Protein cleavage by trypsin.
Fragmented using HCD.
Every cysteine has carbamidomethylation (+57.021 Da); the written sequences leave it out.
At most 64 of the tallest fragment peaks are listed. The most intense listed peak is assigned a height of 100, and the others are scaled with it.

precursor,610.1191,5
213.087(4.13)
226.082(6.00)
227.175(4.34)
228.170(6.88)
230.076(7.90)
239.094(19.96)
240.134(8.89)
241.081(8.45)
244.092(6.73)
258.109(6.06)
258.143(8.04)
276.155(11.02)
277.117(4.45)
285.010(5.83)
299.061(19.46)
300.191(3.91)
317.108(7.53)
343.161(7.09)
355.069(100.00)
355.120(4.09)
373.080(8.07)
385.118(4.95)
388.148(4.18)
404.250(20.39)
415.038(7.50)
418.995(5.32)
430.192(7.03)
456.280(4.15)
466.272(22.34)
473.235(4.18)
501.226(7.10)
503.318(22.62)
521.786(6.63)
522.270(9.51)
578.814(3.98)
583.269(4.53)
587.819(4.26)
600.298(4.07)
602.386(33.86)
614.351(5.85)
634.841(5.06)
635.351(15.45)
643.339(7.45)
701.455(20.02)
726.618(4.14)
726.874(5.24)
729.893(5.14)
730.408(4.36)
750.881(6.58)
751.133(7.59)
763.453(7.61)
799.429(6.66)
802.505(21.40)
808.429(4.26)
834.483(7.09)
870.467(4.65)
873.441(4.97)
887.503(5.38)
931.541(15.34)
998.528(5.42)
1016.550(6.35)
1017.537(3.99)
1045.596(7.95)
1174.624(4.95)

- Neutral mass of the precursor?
  Take the m/z, subtract 1.00728, multiply what remains by 5, and you get 3045.559 Da.

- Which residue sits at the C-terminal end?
  Residue: lysine (K).

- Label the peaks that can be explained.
  276.16 → y2 +EK
404.25 → y3 +K
503.32 → y4 +V
602.39 → y5 +V
701.46 → y6 +V
802.51 → y7 +T
931.54 → y8 +E
466.27 → y8(2+)
1045.60 → y9 +N
1174.62 → y10 +E
587.82 → y10(2+)
388.15 → b4
501.23 → b5 +L
600.30 → b6 +V
799.43 → b8 +KA
870.47 → b9 +A
998.53 → b10 +Q
634.84 → b13(2+) +KAA
808.43 → b16(2+) +AFE
258.14 → y2-H2O
578.81 → y10-H2O(2+)
643.34 → y11-NH3(2+)
583.27 → b6-NH3
473.24 → a5
300.19 → int(TVV)
317.11 → int(SDN)
343.16 → int(DNL)
430.19 → int(SDNL)
456.28 → int(VVKE)

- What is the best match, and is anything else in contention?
  ASDNLVKAAQKAAAFEEQENETVVVKEK [firm]

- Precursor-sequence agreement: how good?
  Calculated m/z: 610.1196; error: -0.9 ppm.